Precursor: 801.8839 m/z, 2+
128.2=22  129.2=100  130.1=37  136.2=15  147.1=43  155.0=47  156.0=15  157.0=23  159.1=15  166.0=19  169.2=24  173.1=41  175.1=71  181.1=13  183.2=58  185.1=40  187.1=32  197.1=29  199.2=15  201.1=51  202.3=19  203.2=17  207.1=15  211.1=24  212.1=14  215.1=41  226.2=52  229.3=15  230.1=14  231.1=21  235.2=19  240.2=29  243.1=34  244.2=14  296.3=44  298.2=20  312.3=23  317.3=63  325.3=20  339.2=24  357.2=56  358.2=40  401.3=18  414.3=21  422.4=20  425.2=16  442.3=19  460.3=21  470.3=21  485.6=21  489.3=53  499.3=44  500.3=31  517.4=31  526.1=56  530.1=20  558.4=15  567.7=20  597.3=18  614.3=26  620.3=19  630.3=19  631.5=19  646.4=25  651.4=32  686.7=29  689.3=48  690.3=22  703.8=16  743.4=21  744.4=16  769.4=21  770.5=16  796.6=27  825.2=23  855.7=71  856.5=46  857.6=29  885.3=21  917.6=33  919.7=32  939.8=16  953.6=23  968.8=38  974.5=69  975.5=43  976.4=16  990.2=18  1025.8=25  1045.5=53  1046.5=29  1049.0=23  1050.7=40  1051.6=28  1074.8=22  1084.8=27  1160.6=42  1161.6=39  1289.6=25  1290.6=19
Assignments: {"175.1": "y1", "317.3": "y3", "489.3": "y5", "689.3": "y7", "917.6": "y9", "974.5": "y10", "1045.5": "y11", "1160.6": "y12", "1289.6": "y13", "201.1": "b2", "558.4": "b5", "414.3": "y4-H2O", "183.2": "b2-H2O", "296.3": "b3-H2O", "425.2": "b4-H2O", "173.1": "a2", "690.3": "y7 isotope", "975.5": "y10 isotope", "1046.5": "y11 isotope", "1290.6": "y13 isotope"}
Likeliest peptide: VTLEDAGDLAEGDAAR (confidence 0.99)
Modified residues: none
Theoretical neutral mass: 1601.7533 Da
Share of listed intensity explained: 27%
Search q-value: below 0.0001
Protein: Pirin-like protein (MSMEI_0208, I7G2N8)
Protein positions: 193-208
Measured neutral mass: 1601.753 Da
Residues whose order the peaks leave open: V1-T2, D8-L9, A10-E11, G12-D13

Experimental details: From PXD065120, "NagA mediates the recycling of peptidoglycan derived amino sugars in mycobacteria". The sample material stems from Mycolicibacterium smegmatis. Recorded for this sample: material: whole cells; medium: Middlebrook 7H9; time: mid-exponential phase (OD600 0.8); genotype: wild type. The protease used was trypsin. Instrument used: Orbitrap Fusion. Fragment masses are of low resolution, good to about 0.5 m/z.